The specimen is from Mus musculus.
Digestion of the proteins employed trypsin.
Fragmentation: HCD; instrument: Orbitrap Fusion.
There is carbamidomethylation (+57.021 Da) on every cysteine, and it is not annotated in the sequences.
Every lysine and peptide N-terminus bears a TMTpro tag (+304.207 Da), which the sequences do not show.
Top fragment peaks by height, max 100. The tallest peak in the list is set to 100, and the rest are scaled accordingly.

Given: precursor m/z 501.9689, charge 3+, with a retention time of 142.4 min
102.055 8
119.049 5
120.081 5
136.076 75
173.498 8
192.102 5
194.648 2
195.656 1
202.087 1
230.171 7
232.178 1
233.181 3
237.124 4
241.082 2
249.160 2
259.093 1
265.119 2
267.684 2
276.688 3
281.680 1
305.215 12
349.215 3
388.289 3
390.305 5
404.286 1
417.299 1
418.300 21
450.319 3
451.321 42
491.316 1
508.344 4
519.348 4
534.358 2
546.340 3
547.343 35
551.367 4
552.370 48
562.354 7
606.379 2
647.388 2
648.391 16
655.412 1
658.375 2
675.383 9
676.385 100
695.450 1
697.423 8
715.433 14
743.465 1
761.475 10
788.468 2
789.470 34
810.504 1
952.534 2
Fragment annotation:
451.321	y(1) +K
552.370	y(2) +T
276.688	y(2)++
715.433	y(3) +Y
418.300	b(1) +L
547.343	b(2) +E
676.385	b(3) +E
789.470	b(4) +L
952.534	b(5) +Y
534.358	y(2)-H2O
267.684	y(2)-H2O++
697.423	y(3)-H2O
349.215	y(3)-H2O++
810.504	y(4)-H2O
658.375	b(3)-H2O
390.305	a(1)
519.348	a(2)
648.391	a(3)
761.475	a(4)
237.124	int YT-CO
241.082	int EE-H2O
259.093	int EE
265.119	int YT
102.055	Imm-E
136.076	Imm-Y
305.215	tag ion
Top candidate: LEELYTK
Assignment confidence: 99%
Mods: only the fixed ones; Monoisotopic mass: 1502.8841 Da; Mass error: +0.5 ppm; Share of listed intensity explained: 84%; Bonds covered: 6 of 6; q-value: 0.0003; Species: Mus musculus; Precursor neutral mass: 1502.885 Da